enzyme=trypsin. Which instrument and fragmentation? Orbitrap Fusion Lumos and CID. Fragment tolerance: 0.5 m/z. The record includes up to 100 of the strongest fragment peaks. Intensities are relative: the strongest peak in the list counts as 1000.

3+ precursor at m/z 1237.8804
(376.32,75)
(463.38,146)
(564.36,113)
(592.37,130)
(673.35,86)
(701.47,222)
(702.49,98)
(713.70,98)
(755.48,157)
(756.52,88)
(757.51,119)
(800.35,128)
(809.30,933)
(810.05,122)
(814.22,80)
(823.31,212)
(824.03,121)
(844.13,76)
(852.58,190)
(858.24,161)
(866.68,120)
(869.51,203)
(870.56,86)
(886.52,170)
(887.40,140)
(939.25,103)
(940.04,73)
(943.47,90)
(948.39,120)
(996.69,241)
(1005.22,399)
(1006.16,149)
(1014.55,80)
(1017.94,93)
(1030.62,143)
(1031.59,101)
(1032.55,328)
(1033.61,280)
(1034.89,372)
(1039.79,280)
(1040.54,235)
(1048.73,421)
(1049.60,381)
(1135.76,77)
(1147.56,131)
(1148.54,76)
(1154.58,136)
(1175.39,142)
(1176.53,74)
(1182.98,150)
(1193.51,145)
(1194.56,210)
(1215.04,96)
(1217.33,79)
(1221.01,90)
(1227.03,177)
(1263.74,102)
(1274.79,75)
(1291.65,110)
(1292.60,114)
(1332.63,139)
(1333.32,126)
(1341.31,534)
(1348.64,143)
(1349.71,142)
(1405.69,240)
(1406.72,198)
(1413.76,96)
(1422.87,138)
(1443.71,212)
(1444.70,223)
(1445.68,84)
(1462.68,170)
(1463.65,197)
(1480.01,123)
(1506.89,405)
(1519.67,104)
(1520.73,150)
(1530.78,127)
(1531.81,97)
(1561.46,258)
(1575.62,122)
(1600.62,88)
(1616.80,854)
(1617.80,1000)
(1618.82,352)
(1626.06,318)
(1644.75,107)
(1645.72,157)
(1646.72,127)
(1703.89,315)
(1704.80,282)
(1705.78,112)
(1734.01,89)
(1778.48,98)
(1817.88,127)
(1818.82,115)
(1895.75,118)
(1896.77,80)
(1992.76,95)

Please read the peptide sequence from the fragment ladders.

Taking the precursor at m/z 1237.8804 with its charge of 3+, we get a neutral mass of 3710.619 Da.

In the y series, reading runs from the C-terminus and begins at water plus a proton (19.018):
y1 376.32: +357.30 = K(+229.16)
y2 463.38: +87.06 = S
y3 592.37: +128.99 = E
y4 755.48: +163.11 = Y
y5 869.51: +114.03 = N
y6 1032.55: +163.04 = Y
y7 1147.56: +115.01 = D
y9 1291.65: +144.09 = possibly G + S
y10 1348.64: +56.99 = G
y11 1405.69: +57.05 = G
y12 1462.68: +56.99 = G
y13 1519.67: +56.99 = G
y14 1616.80: +97.13 = P
y15 1703.89: +87.09 = S
y16 1817.88: +113.99 = N
Delta mass, final y ion to intact peptide (MH+): 1893.75 = a gap, left open

Take a proton (1.007) as the start and read the b series from the N-terminus:
b? 564.36: +563.35 = a gap, left open
b? 701.47: +137.11 = H
b? 886.52: +185.05 = possibly A + N, or G + Q
b? 943.47: +56.95 = G
b? 1030.62: +87.15 = S
b? 1193.51: +162.89 = Y
b? 1443.71: +250.20 = possibly H + L/I, or S + Y
b? 1530.78: +87.07 = S
b? 1644.75: +113.97 = N

Joining the ladders at b 1644.75 and y 1817.88: 250.00 = possibly H + L/I, or S + Y

Sequence with mass gaps: [563.35]H[185.05]GSY[250.20]SN[250.00]NSPGGGG[144.09]DYNYESK[TMT6plex].

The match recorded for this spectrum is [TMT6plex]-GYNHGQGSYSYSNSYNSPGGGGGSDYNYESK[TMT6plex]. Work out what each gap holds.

[TMT6plex]-GYN accounts for the 563.35 gap (calc. 563.291).
GQ accounts for the 185.05 gap (calc. 185.080).
SY accounts for the 250.20 gap (calc. 250.095).
SY accounts for the 250.00 gap (calc. 250.095).
GS accounts for the 144.09 gap (calc. 144.053).
Calculated mass 3710.619 Da; observed 3710.619 Da.

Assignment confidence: confident
Peak annotations:
ion	m/z
y1	376.32
y2	463.38
b3	564.36
y3	592.37
b4	701.47
b4+i	702.49
y4	755.48
y4+i	756.52
y14²⁺	809.30
y15²⁺	852.58
b14²⁺	866.68
y5	869.51
y5+i	870.56
b6	886.52
b7	943.47
b16²⁺	1005.22
y6-H2O	1014.55
b8	1030.62
b8+i	1031.59
y6	1032.55
y18²⁺	1034.89
b17²⁺	1048.73
y7	1147.56
y7+i	1148.54
b9	1193.51
y9	1291.65
y10	1348.64
y10+i	1349.71
y11	1405.69
y11+i	1406.72
b11	1443.71
y12-H2O	1444.70
y12	1462.68
y13	1519.67
b12	1530.78
b12+i	1531.81
y14	1616.80
y14+i	1617.80
b13	1644.75
y15	1703.89
y15+i	1704.80
y16	1817.88
y16+i	1818.82